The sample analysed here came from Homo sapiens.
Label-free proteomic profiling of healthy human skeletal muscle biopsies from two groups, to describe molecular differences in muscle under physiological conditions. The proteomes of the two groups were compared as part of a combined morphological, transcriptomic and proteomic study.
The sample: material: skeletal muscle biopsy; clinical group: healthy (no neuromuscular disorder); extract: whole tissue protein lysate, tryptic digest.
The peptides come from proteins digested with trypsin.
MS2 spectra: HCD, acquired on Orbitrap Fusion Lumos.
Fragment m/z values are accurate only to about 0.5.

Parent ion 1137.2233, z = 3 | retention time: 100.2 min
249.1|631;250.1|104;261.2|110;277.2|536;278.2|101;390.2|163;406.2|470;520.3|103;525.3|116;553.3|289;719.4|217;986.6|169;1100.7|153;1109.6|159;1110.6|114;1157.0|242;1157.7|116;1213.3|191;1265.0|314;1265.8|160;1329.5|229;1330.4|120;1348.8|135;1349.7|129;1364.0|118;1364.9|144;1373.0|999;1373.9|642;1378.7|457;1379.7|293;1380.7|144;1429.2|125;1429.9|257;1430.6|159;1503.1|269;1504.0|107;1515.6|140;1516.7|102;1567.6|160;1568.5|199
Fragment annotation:
  261.2 y_2
  520.3 y_5
  719.4 y_7
  1109.6 y_11
  1378.7 y_14
  1515.6 y_15
  986.6 y_19++
  1157.0 y_22++
  1213.3 y_23++
  1265.0 y_24++
  1329.5 y_25++
  1373.0 y_26++
  1429.2 y_27++
  1503.1 y_28++
  1567.6 y_29++
  277.2 b_2
  406.2 b_3
  553.3 b_4
  249.1 a_2
  525.3 a_4
  1110.6 y_11 isotope
  1379.7 y_14 isotope
  1516.7 y_15 isotope
Sequence: YLEFISECIIQVLQSKHPGDFGADAQGAMNK
Chance of being right: 99%
Could also be: n/a
Matched intensity: 69% | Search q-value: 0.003 | Protein: Myoglobin (MB, P02144) | Species: Homo sapiens | Residues the ladder does not order: Y1-L2, I10-V12, L13-K16, P18-D20, F21-D24, A25-Q26, G27-M29, N30-K31